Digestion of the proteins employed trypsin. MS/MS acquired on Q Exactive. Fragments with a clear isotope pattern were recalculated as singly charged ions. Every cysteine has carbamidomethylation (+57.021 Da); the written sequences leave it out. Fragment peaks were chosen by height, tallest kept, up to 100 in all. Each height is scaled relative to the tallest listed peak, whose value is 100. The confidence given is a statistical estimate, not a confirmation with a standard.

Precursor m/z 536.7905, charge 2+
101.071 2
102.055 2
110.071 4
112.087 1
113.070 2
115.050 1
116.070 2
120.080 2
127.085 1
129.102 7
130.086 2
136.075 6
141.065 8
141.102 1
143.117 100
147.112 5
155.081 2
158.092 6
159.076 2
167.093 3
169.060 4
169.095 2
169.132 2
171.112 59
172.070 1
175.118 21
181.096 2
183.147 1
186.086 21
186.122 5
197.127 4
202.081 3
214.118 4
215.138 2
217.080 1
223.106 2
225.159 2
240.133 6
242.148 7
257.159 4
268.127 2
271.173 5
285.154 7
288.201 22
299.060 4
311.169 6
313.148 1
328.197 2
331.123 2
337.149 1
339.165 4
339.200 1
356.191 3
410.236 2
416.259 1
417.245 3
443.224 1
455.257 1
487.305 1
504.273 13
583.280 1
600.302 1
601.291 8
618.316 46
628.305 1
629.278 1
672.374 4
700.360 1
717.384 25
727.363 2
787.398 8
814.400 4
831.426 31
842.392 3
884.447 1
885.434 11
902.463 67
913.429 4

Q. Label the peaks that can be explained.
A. imm. E = 102.055, imm. R-NH3 = 112.087, a2 = 143.117, y1-NH3 = 158.092, b2 = 171.112, y1 = 175.118, internal AN = 186.086, internal NV-CO = 186.122, internal NS = 202.081, internal NV = 214.118, internal SE = 217.080, b3 = 242.148, y2-NH3 = 271.173, internal VAN = 285.154, y2 = 288.201, a4 = 328.197, internal NSE = 331.123, b4-NH3 = 339.165, b4 = 356.191, y3 = 417.245, y8-NH3^2+ = 443.224, b5 = 455.257, y4 = 504.273, y5-H2O = 600.302, y5-NH3 = 601.291, y5 = 618.316, y6-NH3 = 700.360, y6 = 717.384, y7-NH3 = 814.400, y7 = 831.426, y8-H2O = 884.447, y8-NH3 = 885.434, y8 = 902.463

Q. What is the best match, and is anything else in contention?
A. {"AVANVNSEIR": 0.99}

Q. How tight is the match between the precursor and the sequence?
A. Theoretical m/z 536.7909; mass error -0.8 ppm.

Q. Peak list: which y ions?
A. y1, y2, y3, y4, y5, y6, y7 and y8.

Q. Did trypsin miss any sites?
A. No missed sites.